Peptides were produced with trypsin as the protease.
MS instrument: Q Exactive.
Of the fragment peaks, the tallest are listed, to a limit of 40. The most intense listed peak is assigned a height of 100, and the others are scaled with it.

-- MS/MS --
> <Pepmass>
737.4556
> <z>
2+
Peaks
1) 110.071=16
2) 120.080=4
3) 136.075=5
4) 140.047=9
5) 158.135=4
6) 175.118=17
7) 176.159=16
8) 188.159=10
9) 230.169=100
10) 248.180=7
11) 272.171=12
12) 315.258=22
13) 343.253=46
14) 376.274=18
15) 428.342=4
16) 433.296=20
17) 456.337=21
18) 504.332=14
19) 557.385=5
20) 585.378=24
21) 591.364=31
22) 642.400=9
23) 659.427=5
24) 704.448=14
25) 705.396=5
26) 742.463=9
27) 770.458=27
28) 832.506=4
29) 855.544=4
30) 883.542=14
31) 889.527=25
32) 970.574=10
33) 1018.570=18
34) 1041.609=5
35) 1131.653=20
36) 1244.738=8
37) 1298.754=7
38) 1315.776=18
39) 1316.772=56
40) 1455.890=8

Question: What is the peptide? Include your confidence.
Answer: (tmt)-LLEGQISAGK(tmt), 99%

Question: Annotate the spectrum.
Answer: intact tag (230.169) | b1 (343.253) | y4 (591.364) | b5 (770.458) | y7 (889.527) | b3 (585.378) | a1 (315.258) | b2 (456.337) | y9 (1131.653) | y2 (433.296) | y1 (376.274) | y8 (1018.570) | b6 (883.542) | y5 (704.448) | y3 (504.332) | b7 (970.574) | b4 (642.400) | a5 (742.463) | a3 (557.385) | b8 (1041.609) | y6 (832.506) | a6 (855.544) | a2 (428.342)